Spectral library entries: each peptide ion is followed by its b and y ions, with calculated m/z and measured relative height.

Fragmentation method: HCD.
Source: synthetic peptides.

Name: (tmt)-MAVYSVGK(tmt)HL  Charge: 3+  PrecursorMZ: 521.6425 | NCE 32
{"mz": 132.102, "int": 4} y1
{"mz": 269.161, "int": 42} y2
{"mz": 313.713, "int": 7} y3++
{"mz": 342.224, "int": 39} y4++
{"mz": 361.211, "int": 5} b1
{"mz": 391.758, "int": 25} y5++
{"mz": 432.248, "int": 19} b2
{"mz": 435.274, "int": 14} y6++
{"mz": 516.806, "int": 9} y7++
{"mz": 531.316, "int": 48} b3
{"mz": 601.858, "int": 3} y9++
{"mz": 626.419, "int": 6} y3
{"mz": 647.883, "int": 100} b8++
{"mz": 683.440, "int": 38} y4
{"mz": 694.380, "int": 32} b4
{"mz": 716.413, "int": 6} b9++
{"mz": 781.412, "int": 37} b5
{"mz": 869.541, "int": 11} y6
{"mz": 880.480, "int": 6} b6
{"mz": 937.501, "int": 4} b7
{"mz": 1032.604, "int": 4} y7

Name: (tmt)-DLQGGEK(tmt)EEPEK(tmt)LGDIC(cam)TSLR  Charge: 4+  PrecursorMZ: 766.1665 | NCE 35
{"mz": 175.119, "int": 54} y1
{"mz": 345.197, "int": 54} b1
{"mz": 458.281, "int": 23} b2
{"mz": 586.340, "int": 23} b3
{"mz": 593.845, "int": 15} b7++
{"mz": 636.313, "int": 8} y5
{"mz": 643.361, "int": 8} b4
{"mz": 658.367, "int": 31} b8++
{"mz": 676.712, "int": 23} b12+++
{"mz": 696.398, "int": 23} y10++
{"mz": 700.383, "int": 8} b5
{"mz": 714.407, "int": 15} b13+++
{"mz": 722.888, "int": 54} b9++
{"mz": 745.080, "int": 15} y15+++
{"mz": 749.397, "int": 100} y6
{"mz": 771.414, "int": 15} b10++
{"mz": 771.756, "int": 100} b15+++
{"mz": 809.445, "int": 69} y12++
{"mz": 826.109, "int": 8} y18+++
{"mz": 829.425, "int": 15} b6
{"mz": 835.935, "int": 15} b11++
{"mz": 862.794, "int": 15} b17+++
{"mz": 864.424, "int": 8} y7
{"mz": 873.966, "int": 8} y13++
{"mz": 906.490, "int": 23} y20+++
{"mz": 921.446, "int": 31} y8
{"mz": 925.488, "int": 15} b19+++
{"mz": 938.488, "int": 8} y14++
{"mz": 963.182, "int": 31} b20+++
{"mz": 1034.530, "int": 23} y9

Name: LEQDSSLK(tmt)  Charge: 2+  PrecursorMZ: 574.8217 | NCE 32
{"mz": 243.134, "int": 35} b2
{"mz": 371.193, "int": 11} b3
{"mz": 376.276, "int": 100} y1
{"mz": 453.758, "int": 12} y6++
{"mz": 486.219, "int": 9} b4
{"mz": 489.360, "int": 52} y2
{"mz": 518.280, "int": 2} y7++
{"mz": 573.251, "int": 3} b5
{"mz": 576.392, "int": 61} y3
{"mz": 663.424, "int": 66} y4
{"mz": 778.451, "int": 75} y5
{"mz": 906.509, "int": 30} y6
{"mz": 1035.552, "int": 3} y7

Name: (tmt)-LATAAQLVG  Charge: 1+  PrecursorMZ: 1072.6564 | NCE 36
{"mz": 343.254, "int": 80} b1
{"mz": 414.291, "int": 74} b2
{"mz": 416.250, "int": 1} y4
{"mz": 515.339, "int": 84} b3
{"mz": 586.376, "int": 95} b4
{"mz": 657.413, "int": 83} b5
{"mz": 785.472, "int": 100} b6
{"mz": 898.556, "int": 30} b7
{"mz": 997.624, "int": 7} b8